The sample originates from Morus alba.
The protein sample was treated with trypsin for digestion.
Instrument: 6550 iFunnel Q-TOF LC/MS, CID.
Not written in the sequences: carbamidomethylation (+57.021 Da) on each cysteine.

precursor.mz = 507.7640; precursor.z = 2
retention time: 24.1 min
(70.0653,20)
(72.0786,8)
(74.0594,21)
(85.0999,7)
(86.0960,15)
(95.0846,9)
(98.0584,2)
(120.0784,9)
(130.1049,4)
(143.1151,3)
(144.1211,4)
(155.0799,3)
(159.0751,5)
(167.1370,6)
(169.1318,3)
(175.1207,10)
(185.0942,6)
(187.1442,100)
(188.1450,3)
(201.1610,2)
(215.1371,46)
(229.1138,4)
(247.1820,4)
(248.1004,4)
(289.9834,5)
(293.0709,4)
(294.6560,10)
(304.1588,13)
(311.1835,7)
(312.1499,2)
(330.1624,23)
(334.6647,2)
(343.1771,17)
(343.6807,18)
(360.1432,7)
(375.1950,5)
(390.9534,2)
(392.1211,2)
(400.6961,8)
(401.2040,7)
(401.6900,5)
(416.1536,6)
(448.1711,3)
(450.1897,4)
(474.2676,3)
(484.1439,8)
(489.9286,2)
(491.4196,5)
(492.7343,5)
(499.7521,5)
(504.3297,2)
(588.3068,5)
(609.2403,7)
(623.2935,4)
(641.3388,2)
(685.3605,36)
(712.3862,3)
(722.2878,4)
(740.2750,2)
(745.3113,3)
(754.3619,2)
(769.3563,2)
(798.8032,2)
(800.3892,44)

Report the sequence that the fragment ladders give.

Converting the precursor at m/z 507.7640 (2+) to neutral mass gives 1013.513 Da.

y series, C-terminal end first, starting from the mass of water plus a proton (19.018):
y1 175.1207: +156.1029 = R
y2 304.1588: +129.0381 = E
y3 375.1950: +71.0362 = A
y4 474.2676: +99.0726 = V
y5 588.3068: +114.0392 = N
y6 685.3605: +97.0537 = P
y7 800.3892: +115.0287 = D
Gap between the last y ion and the whole peptide (MH+): 214.13 = perhaps L/I + T (order unknown)

The b-ion series, read from the N-terminus, with a start of 1.007 (one proton):
b2 215.1371: +214.1298 = perhaps L/I + T (order unknown)
b3 330.1624: +115.0253 = D

So far the sequence reads <gap 214.1298>DPNVAER, with masses in place of the unread parts.

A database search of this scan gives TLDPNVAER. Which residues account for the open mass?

214.1298 Da is TL, whose residues add up to 214.132.
The peptide's calculated mass is 1013.514 Da.

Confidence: very strong
Ions assigned:
immonium P 70.0653
immonium V 72.0786
a1 74.0594
immonium L/I 86.0960
y1 175.1207
a2 187.1442
b2 215.1371
y5(2+) 294.6560
y2 304.1588
b3-18 312.1499
b3 330.1624
y6-17(2+) 334.6647
y6(2+) 343.1771
y3 375.1950
y7(2+) 400.6961
y4 474.2676
y5 588.3068
b6-17 623.2935
y6 685.3605
y7 800.3892